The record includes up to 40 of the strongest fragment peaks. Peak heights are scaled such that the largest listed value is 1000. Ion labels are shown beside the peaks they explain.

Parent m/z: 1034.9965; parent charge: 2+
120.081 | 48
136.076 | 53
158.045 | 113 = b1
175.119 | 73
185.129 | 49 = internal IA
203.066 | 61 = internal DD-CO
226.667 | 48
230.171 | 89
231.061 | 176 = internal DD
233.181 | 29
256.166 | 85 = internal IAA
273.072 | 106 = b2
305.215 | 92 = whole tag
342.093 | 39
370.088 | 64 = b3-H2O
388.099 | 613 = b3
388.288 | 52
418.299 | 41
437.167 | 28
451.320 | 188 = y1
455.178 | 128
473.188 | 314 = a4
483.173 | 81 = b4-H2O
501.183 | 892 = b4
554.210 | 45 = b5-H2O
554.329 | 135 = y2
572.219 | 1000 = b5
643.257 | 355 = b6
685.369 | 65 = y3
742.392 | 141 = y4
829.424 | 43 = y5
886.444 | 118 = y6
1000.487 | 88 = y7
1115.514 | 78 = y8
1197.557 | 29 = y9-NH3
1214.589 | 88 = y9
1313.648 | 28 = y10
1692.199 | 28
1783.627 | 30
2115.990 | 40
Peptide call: [Acetyl]-DDDIAALVVDNGSGMCK[TMTpro], 99%
Modified residues: acetylation on the N-terminus and a TMTpro tag on K17
Chemical formula: C79[13C]7H142N20[15N]2O32S2
Calculated mass: 2067.9777 Da
Precursor error: +0.3 ppm
Intensity explained: 87%
Bond coverage: 16 of 16
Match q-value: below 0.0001
Observed mass: 2067.978 Da

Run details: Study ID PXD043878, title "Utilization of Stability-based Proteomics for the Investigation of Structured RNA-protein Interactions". In terms of species, the sample is from Homo sapiens. The sample: strain: LNCaP; material: nuclear lysate. Digestion of the proteins employed trypsin. The measurements used Orbitrap Exploris 480 as the mass spectrometer and HCD for fragmentation.